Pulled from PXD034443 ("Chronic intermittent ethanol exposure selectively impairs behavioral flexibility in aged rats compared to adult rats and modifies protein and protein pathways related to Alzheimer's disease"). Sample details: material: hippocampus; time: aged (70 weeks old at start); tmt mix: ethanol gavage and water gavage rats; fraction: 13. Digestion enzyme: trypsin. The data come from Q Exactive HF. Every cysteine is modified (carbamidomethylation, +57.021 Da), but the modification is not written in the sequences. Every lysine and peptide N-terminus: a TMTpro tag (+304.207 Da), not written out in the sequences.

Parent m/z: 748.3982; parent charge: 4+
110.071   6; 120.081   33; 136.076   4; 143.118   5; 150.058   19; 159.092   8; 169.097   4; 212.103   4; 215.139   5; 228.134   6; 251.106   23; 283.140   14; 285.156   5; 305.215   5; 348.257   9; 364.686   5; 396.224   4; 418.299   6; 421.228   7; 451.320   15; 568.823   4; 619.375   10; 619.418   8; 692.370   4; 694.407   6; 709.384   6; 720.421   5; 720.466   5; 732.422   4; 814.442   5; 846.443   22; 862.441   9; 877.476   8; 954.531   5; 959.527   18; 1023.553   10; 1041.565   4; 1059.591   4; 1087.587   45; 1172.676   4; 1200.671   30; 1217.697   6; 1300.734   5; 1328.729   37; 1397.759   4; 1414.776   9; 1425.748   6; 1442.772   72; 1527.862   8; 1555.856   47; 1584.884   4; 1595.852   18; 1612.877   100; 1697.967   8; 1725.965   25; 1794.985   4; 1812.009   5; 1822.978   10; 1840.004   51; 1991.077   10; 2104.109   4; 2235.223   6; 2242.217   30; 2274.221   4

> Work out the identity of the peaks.
150.058 y1 +M; 251.106 y2 +T; 709.384 b3 +FQE; 846.443 b4 +H; 959.527 b5 +L; 1087.587 b6 +Q; 1200.671 b7 +L; 1328.729 b8 +Q; 1442.772 b9 +N; 1555.856 b10 +L; 1612.877 b11 +G; 1725.965 b12 +I; 1840.004 b13 +N; 2235.223 b17; 1425.748 b9-NH3; 1595.852 b11-NH3; 1822.978 b13-NH3; 1991.077 b15-NH3; 2104.109 b16-H2O; 2274.221 b18-H2O; 1059.591 a6; 1172.676 a7; 1300.734 a8; 1414.776 a9; 1527.862 a10; 1584.884 a11; 1697.967 a12; 1812.009 a13; 169.097 int(PA); 212.103 int(NP); 215.139 int(TL); 228.134 int(NL); 283.140 int(NPA); 285.156 int(NLG); 396.224 int(INPA); 110.071 imm. H; 120.081 imm. F; 305.215 whole tag

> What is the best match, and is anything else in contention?
FQEHLQLQNLGINPANIGFSTLTM (prob. 0.99)